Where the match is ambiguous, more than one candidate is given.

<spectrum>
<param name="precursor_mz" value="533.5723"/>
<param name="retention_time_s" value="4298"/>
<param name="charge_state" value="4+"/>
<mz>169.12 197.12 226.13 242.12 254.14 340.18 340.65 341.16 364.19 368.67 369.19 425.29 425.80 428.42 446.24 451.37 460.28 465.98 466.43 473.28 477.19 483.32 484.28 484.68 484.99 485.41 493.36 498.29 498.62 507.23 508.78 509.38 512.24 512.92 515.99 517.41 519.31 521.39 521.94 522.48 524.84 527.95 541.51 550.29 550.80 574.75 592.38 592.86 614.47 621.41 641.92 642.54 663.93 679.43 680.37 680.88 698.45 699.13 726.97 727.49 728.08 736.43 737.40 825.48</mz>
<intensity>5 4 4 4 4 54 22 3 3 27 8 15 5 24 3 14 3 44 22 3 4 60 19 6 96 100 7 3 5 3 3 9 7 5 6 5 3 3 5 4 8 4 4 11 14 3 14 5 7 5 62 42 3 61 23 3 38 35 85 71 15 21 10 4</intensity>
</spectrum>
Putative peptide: [+304.2071]-ERPQVAVVVLGPVPNPR (prob. 90%)
Calculated mass: 2130.2598 Da
Precursor mass error: +0.1 ppm
Backbone bonds with an ion: 5 of 16
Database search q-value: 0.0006
Identified fragments:
254.14 y2-18
340.18 y6^2
368.67 y7^2
425.29 y8^2
483.32 y4
484.28 y4 13C
592.38 b8^2
641.92 b9^2
679.43 y6
680.37 y6 13C
698.45 b10^2
726.97 b11^2
736.43 y7
737.40 y7 13C

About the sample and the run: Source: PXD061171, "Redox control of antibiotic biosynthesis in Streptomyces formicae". Organism: Streptomyces formicae. The enzyme used for digestion was trypsin. Fragmentation was carried out by CID, with Orbitrap Eclipse as the instrument. Fragment masses are of low resolution, good to about 0.5 m/z.